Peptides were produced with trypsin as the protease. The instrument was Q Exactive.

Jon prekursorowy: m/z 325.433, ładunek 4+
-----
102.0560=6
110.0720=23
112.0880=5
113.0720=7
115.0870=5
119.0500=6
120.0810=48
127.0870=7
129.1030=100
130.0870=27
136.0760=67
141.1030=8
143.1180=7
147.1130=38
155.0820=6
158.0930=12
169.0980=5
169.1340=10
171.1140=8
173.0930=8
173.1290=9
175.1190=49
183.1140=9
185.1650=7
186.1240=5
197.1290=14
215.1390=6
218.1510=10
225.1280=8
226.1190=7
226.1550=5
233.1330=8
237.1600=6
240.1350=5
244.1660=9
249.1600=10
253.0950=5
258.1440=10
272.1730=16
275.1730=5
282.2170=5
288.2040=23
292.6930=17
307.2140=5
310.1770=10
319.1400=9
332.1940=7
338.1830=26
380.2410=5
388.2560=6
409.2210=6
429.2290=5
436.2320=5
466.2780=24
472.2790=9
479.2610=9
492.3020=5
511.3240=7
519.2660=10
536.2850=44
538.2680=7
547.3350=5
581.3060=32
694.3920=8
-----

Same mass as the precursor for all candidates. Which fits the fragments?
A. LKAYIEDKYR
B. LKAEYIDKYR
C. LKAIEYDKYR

B. b and y ions with a match: 4 for A, 6 for B and 4 for C.

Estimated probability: 99%
Matched peaks: 102.06 (E immonium), 112.09 (R-NH3 immonium), 136.08 (Y immonium), 158.09 (y(1)-NH3), 175.12 (y(1)), 225.13 (y(3)-NH3(2+)), 338.18 (y(2)), 429.23 (y(6)(2+)), 466.28 (y(3)), 581.31 (y(4)), 694.39 (y(5))